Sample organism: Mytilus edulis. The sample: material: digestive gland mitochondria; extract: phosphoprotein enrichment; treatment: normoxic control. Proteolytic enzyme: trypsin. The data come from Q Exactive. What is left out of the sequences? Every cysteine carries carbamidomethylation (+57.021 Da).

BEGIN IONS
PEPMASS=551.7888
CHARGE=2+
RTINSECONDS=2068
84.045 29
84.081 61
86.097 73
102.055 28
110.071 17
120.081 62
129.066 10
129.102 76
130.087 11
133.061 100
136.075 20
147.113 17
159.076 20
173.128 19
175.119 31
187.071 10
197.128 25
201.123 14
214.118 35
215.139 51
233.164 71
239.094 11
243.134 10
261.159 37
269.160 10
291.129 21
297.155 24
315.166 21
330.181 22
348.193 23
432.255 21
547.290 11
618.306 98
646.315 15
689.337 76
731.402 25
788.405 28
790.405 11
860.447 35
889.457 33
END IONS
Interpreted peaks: 175.12 (y1 +R) | 618.31 (y6) | 689.34 (y7 +A) | 788.41 (y8 +V) | 889.46 (y9 +T) | 214.12 (b2 +VN) | 315.17 (b3 +T) | 297.16 (b3-18)
Peptide: VNTVAPMAGSR [0.99]
Modified residues: none
Elemental formula: C45H79N15O15S
Calculated monoisotopic mass: 1101.5601 Da
Bonds covered: 5 of 10
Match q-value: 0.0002
Measured neutral mass: 1101.563 Da
Order taken from the database: V1-N2, P6-S10